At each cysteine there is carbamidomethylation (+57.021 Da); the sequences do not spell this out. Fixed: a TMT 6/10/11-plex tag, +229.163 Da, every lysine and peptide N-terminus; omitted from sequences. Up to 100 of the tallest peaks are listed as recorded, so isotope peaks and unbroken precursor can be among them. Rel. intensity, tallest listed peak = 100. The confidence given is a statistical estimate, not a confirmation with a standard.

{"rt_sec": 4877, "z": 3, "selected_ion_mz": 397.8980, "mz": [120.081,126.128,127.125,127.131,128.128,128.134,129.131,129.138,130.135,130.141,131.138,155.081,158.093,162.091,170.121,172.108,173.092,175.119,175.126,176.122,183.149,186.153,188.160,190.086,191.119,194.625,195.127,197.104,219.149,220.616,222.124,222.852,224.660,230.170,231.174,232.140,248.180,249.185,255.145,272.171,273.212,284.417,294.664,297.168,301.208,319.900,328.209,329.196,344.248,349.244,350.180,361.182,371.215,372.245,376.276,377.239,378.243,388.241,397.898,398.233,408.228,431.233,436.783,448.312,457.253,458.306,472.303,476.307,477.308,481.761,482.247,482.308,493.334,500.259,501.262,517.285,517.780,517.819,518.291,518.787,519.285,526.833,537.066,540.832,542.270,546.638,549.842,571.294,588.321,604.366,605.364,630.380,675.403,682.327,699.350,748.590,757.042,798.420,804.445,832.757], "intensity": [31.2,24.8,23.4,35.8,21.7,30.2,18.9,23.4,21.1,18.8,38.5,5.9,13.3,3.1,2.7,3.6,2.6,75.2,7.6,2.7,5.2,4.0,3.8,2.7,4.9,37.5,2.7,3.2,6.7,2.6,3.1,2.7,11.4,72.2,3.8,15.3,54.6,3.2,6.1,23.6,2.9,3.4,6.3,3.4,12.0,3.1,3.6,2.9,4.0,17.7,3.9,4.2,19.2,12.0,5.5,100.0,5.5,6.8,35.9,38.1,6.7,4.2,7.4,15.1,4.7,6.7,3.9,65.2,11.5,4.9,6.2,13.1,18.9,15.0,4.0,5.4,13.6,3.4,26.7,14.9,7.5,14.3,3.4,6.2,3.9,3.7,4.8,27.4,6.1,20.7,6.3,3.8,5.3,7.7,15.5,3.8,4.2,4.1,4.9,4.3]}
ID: FVQAEGRR 99%
Mods: only the fixed ones
Formula: C49[13C]4H87N16[15N]O14
Matched intensity: 69%
Bond coverage: 6 of 7
Protein's organism: Homo sapiens
Precursor neutral mass: 1190.672 Da
Residues the ladder does not order: G6-R7
Annotated peaks:
m/z 120.081: Imm-F
m/z 126.128: tag reporter
m/z 127.125: tag reporter
m/z 127.131: tag reporter
m/z 128.128: tag reporter
m/z 128.134: tag reporter
m/z 129.131: tag reporter
m/z 129.138: tag reporter
m/z 130.135: tag reporter
m/z 130.141: tag reporter
m/z 131.138: tag reporter
m/z 158.093: y1-NH3
m/z 175.119: y1
m/z 176.122: y1 M+1
m/z 194.625: y3++
m/z 195.127: y3++ M+1
m/z 230.170: cleaved tag
m/z 231.174: cleaved tag M+1
m/z 294.664: y5++
m/z 349.244: a1
m/z 350.180: y6-NH3++
m/z 371.215: y3-NH3
m/z 377.239: b1
m/z 378.243: b1 M+1
m/z 388.241: y3
m/z 397.898: precursor+++
m/z 398.233: precursor+++ M+1
m/z 408.228: y7++
m/z 448.312: a2
m/z 476.307: b2
m/z 477.308: b2 M+1
m/z 500.259: y4-NH3
m/z 501.262: y4-NH3 M+1
m/z 517.285: y4
m/z 571.294: y5-NH3
m/z 588.321: y5
m/z 604.366: b3
m/z 605.364: b3 M+1
m/z 675.403: b4
m/z 699.350: y6-NH3
m/z 798.420: y7-NH3
m/z 804.445: b5

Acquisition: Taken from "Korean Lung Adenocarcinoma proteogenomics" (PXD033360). The biological material was derived from Homo sapiens. Sample conditions: material: lung tissue; clinical group: never-smoker lung adenocarcinoma without EGFR or ALK alteration; extract: tryptic peptides, high-pH reversed-phase fraction, global proteome; fraction: 1. The sample was digested using trypsin. Fragmentation by HCD; spectra measured on Q Exactive.